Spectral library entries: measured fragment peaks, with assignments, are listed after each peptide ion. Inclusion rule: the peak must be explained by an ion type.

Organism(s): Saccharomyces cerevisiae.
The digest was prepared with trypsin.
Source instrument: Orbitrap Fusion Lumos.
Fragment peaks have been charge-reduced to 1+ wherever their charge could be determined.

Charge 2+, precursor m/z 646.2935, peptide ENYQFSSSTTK
> 226.082|0.20 "b2-H2O"
> 244.093|0.31 "b2"
> 248.160|0.09 "y2"
> 349.209|0.09 "y3"
> 389.147|0.22 "b3-H2O"
> 406.172|0.12 "internal NYQ"
> 436.238|0.05 "y4"
> 523.272|0.19 "y5"
> 610.307|0.59 "y6"
> 757.375|1.00 "y7"
> 868.408|0.32 "y8-NH3"
> 885.435|0.31 "y8"
> 1048.498|0.28 "y9"
ID confidence: 99%